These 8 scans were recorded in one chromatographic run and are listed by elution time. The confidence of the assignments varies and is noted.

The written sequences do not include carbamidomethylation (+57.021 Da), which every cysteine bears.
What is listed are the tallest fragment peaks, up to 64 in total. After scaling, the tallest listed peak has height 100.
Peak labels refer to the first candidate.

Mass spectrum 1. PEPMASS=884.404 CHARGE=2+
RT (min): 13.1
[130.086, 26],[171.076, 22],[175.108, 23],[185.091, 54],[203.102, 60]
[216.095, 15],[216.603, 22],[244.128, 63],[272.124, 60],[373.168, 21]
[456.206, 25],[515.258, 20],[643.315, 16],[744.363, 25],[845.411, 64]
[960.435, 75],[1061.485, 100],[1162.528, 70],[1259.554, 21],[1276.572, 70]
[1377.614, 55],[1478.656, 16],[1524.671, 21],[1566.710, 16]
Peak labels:
m/z 244.128: y3 +PAG
m/z 515.258: y5 +RD
m/z 643.315: y6 +Q
m/z 744.363: y7 +T
m/z 845.411: y8 +T
m/z 960.435: y9 +D
m/z 1061.485: y10 +T
m/z 1162.528: y11 +T
m/z 1276.572: y12 +N
m/z 1377.614: y13 +T
m/z 1478.656: y14 +T
m/z 203.102: b2 +TT
m/z 1524.671: b14
m/z 1259.554: y12-NH3
m/z 185.091: b2-H2O
m/z 272.124: b3-H2O
m/z 373.168: b4-H2O
m/z 175.108: a2
Candidate: TTSTTNTTDTTQRDPAG (0.99)
Backbone bonds with an ion: 12 of 16
Peptide ends: one end was not made by the enzyme

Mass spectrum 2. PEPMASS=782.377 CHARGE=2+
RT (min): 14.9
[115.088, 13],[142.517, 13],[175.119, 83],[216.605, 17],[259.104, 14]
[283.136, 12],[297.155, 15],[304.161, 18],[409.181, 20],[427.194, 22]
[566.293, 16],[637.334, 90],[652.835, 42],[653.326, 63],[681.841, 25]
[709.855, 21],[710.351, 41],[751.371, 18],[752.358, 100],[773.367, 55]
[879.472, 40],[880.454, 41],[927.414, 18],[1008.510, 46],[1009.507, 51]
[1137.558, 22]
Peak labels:
m/z 175.119: y1 +R
m/z 304.161: y2 +E
m/z 566.293: y4 +YV
m/z 637.334: y5 +A
m/z 752.358: y6 +N[Deamidated]
m/z 880.454: y7 +K
m/z 1009.507: y8 +E
m/z 1137.558: y9 +Q
m/z 653.326: y11^2 +PA
m/z 681.841: y12^2 +G
m/z 710.351: y13^2 +G
m/z 259.104: b4
m/z 427.194: b6 +PA
m/z 927.414: b10
m/z 409.181: b6-H2O
m/z 773.367: p-H2O^2
m/z 297.155: internal-PAQ
Candidate: SGGGPAQEKN[Deamidated]AYVER (0.95)
Backbone bonds with an ion: 11 of 14

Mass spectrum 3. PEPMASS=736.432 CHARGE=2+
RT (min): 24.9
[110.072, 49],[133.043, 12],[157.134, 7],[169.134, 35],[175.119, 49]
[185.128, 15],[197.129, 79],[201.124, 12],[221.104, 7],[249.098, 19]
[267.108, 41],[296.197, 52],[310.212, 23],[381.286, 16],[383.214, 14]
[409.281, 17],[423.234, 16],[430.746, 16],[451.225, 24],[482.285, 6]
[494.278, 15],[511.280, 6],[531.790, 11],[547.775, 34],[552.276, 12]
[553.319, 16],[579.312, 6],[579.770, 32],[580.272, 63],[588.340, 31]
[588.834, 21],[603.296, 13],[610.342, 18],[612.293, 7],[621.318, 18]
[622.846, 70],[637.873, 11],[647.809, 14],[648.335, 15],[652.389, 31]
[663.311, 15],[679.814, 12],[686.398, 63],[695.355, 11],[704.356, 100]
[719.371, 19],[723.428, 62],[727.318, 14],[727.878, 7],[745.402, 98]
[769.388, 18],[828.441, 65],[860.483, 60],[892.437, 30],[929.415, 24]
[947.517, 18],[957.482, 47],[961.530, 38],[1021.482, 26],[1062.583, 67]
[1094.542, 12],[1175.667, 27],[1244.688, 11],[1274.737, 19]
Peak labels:
m/z 175.119: y1 +R
m/z 383.214: y3 +HA
m/z 482.285: y4 +V
m/z 553.319: y5 +A
m/z 652.389: y6 +V
m/z 723.428: y7 +A
m/z 860.483: y8 +H
m/z 430.746: y8^2
m/z 961.530: y9 +T
m/z 1062.583: y10 +T
m/z 531.790: y10^2
m/z 1175.667: y11 +I
m/z 588.340: y11^2
m/z 1274.737: y12 +V
m/z 637.873: y12^2
m/z 686.398: y13^2 +P
m/z 197.129: b2 +VP
m/z 296.197: b3 +V
m/z 409.281: b4 +I
m/z 169.134: a2
m/z 381.286: a4
m/z 310.212: internal-PVI
m/z 110.072: imm H
Candidate: VPVITTHAVAVHAR as its M+1 isotope (0.99)
Backbone bonds with an ion: 12 of 13

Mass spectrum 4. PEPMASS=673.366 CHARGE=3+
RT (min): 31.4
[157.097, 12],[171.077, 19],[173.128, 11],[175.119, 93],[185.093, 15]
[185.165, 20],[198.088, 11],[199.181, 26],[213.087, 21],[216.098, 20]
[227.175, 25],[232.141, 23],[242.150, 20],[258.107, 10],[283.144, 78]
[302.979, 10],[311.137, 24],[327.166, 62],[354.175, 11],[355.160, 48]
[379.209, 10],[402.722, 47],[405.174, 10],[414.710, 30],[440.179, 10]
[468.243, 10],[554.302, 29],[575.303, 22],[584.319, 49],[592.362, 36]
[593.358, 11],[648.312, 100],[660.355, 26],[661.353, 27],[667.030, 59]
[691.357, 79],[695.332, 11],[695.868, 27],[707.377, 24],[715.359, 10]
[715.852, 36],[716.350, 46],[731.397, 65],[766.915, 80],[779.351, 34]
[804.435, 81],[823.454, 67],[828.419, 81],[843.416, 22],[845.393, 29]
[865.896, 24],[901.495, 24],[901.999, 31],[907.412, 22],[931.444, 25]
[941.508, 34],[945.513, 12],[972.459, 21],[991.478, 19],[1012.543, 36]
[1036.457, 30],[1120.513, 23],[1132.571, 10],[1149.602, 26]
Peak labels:
m/z 175.119: y1 +R
m/z 554.302: y4 +HLE
m/z 691.357: y5 +H
m/z 828.419: y6 +H
m/z 414.710: y6^2
m/z 941.508: y7 +L
m/z 1012.543: y8 +A
m/z 1149.602: y9 +H
m/z 575.303: y9^2
m/z 660.355: y11^2 +GL
m/z 695.868: y12^2 +A
m/z 731.397: y13^2 +A
m/z 766.915: y14^2 +A
m/z 823.454: y15^2 +L
m/z 901.495: y17^2 +GV
m/z 216.098: b2 +QS
m/z 1132.571: y9-NH3
m/z 198.088: b2-H2O
m/z 354.175: b4-H2O
m/z 355.160: b4-NH3
m/z 468.243: b5-NH3
m/z 667.030: p-H2O^3
m/z 157.097: internal-GV
m/z 242.150: internal-AGL
m/z 379.209: internal-AGLH
m/z 901.999: y17^2 isotope
Candidate: QSGVLAAAGLHALHHHLER as its M+1 isotope (0.99)
Backbone bonds with an ion: 13 of 18

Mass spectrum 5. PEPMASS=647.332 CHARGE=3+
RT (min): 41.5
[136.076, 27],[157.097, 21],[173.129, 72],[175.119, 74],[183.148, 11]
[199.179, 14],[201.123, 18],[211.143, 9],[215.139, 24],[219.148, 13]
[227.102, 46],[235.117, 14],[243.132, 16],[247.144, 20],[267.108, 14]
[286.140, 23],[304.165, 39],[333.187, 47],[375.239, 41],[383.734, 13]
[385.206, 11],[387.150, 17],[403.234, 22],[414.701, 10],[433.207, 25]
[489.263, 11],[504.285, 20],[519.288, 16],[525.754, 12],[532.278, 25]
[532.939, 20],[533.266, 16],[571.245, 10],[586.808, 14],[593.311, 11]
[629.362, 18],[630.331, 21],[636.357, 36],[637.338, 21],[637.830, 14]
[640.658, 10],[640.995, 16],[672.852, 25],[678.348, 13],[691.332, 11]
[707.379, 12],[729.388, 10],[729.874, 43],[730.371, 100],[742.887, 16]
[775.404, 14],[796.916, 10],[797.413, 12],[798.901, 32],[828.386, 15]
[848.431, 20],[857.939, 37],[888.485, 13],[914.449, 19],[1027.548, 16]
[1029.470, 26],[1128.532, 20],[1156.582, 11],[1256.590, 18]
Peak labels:
m/z 175.119: y1 +R
m/z 678.348: y6
m/z 775.404: y7 +P
m/z 888.485: y8 +L
m/z 729.874: y13^2
m/z 243.132: b2 +EL
m/z 691.332: b6
m/z 630.331: b11^2
m/z 215.139: a2
m/z 640.658: p-NH3^3
m/z 640.995: p-NH3^3 isotope
m/z 730.371: y13^2 isotope
Candidate: ELVHPDRSDLPGVEAFR as its M+3 isotope (0.65)

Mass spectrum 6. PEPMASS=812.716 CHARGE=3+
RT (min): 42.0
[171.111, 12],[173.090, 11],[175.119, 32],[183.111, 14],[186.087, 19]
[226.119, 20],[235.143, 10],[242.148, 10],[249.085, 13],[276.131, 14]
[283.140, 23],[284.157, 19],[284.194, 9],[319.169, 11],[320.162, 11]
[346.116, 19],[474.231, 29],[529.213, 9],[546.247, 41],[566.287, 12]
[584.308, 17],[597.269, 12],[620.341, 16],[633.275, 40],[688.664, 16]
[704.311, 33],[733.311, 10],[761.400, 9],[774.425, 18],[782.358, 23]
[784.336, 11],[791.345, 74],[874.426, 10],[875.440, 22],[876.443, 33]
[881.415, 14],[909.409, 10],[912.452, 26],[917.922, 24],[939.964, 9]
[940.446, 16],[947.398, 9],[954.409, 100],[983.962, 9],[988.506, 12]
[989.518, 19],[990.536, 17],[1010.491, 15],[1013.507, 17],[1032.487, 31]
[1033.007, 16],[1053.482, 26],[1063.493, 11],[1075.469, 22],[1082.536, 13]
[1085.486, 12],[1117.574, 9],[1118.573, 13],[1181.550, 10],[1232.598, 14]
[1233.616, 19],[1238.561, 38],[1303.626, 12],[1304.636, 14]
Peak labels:
m/z 175.119: y1 +R
m/z 546.247: y4 +PNC
m/z 633.275: y5 +S
m/z 704.311: y6 +A
m/z 791.345: y7 +S
m/z 954.409: y8 +Y
m/z 1053.482: y9 +V
m/z 1181.550: y10 +Q
m/z 1238.561: y11 +G
m/z 584.308: b6
m/z 1085.486: b10
m/z 529.213: y4-NH3
m/z 917.922: y16-H2O^2
m/z 183.111: b2-H2O
m/z 284.157: b3-H2O
m/z 566.287: b6-H2O
m/z 171.111: internal-IG
m/z 186.087: internal-QG
m/z 226.119: internal-PQ
m/z 283.140: internal-PQG
Candidate: VTTPQGW[Oxidation]ANNIGQVYSASPNCR (0.70)

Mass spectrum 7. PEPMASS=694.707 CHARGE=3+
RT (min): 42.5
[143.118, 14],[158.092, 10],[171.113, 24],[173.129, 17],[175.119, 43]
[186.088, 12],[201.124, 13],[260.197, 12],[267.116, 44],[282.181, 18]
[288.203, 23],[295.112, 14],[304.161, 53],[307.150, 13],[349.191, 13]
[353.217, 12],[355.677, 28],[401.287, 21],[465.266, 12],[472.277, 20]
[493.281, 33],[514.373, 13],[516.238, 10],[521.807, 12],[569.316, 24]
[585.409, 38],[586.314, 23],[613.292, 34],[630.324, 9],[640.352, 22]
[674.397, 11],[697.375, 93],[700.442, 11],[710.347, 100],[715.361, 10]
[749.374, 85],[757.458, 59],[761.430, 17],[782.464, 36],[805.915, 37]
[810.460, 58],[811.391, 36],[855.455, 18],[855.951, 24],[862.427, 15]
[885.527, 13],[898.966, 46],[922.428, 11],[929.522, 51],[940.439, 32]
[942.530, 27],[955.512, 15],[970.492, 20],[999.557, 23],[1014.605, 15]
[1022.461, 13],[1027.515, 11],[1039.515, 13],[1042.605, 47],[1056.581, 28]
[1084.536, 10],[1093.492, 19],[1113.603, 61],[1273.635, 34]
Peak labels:
m/z 175.119: y1 +R
m/z 304.161: y2 +E
m/z 516.238: y4 +PD
m/z 613.292: y5 +P
m/z 307.150: y5^2
m/z 710.347: y6 +P
m/z 355.677: y6^2
m/z 811.391: y7 +T
m/z 940.439: y8 +E
m/z 1039.515: y9 +V
m/z 674.397: b6
m/z 761.430: b7 +S
m/z 929.522: b9 +PA
m/z 465.266: b9^2
m/z 1042.605: b10 +L
m/z 521.807: b10^2
m/z 158.092: y1-NH3
m/z 922.428: y8-H2O
m/z 1014.605: a10
m/z 282.181: internal-PAL
Candidate: YRVGVVSPALVETPPPDER as its M+1 isotope (0.99)
Backbone bonds with an ion: 11 of 18

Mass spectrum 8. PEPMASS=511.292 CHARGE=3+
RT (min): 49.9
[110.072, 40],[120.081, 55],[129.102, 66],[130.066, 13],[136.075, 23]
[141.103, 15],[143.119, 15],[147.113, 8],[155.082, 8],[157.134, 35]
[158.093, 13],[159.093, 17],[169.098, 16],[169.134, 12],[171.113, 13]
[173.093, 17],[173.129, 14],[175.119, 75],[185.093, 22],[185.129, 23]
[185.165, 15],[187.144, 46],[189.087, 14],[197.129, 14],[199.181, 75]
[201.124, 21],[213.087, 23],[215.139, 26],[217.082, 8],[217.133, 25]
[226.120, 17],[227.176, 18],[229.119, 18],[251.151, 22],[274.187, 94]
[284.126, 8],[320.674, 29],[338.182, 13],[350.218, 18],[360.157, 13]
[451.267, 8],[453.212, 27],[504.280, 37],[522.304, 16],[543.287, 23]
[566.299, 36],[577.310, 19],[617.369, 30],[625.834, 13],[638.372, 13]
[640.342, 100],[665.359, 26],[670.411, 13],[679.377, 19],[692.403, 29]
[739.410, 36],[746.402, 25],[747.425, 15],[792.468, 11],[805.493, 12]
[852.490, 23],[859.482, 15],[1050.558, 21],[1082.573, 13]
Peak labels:
m/z 175.119: y1 +R
m/z 274.187: y2 +V
m/z 543.287: y5 +PGD
m/z 640.342: y6 +P
m/z 320.674: y6^2
m/z 739.410: y7 +V
m/z 852.490: y8 +L
m/z 227.176: b2 +II
m/z 679.377: b6
m/z 792.468: b7 +L
m/z 158.093: y1-NH3
m/z 199.181: a2
m/z 338.182: internal-VTH
m/z 350.218: internal-HLV
m/z 451.267: internal-VTHL
m/z 453.212: internal-DVTH
m/z 110.072: imm H
Candidate: IIDVTHLVPPGDVR as its M+1 isotope (0.99)
Backbone bonds with an ion: 7 of 13

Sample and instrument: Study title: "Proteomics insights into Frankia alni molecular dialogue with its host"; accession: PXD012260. Species sampled: Frankia alni ACN14a. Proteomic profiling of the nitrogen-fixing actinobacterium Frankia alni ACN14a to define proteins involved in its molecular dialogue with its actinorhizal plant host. Proteins briefly run into SDS-PAGE, excised as a single band, trypsin-digested; peptides analysed by nanoLC-MS/MS on a Q Exactive HF. Sample conditions: strain: ACN14a. Proteins were proteolysed with trypsin.